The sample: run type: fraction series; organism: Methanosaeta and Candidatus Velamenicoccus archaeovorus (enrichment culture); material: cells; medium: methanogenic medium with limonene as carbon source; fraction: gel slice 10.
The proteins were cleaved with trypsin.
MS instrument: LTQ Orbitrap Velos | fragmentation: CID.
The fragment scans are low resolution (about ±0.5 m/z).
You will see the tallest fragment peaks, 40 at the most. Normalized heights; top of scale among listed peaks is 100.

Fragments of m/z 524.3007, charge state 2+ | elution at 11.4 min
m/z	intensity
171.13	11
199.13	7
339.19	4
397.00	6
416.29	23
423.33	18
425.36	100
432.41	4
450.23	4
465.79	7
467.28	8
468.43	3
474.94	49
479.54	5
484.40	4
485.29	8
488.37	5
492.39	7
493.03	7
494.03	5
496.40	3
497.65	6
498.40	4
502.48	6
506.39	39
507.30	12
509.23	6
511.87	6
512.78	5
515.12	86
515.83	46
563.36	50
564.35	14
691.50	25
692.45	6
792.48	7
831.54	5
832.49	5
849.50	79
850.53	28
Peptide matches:
- VVGTQPYKR (very high)
Modified residues: none
Calculated mass: 1046.5873 Da
Precursor error: -0.4 ppm
Cleavages seen: 5 of 8
Neutral mass: 1046.587 Da
Stretches of unproven order: P6-R9
Explained peaks:
ion	m/z
y4	563.36
y5	691.50
y6	792.48
y7	849.50
y7(2+)	425.36
y8(2+)	474.94
b2	199.13
b5	485.29
y7-H2O	831.54
y7-NH3	832.49
y7-H2O(2+)	416.29
b4-H2O	339.19
b5-H2O	467.28
a2	171.13
precursor-H2O(2+)	515.12
b5-H2O isotope	468.43
y5 isotope	692.45
y7 isotope	850.53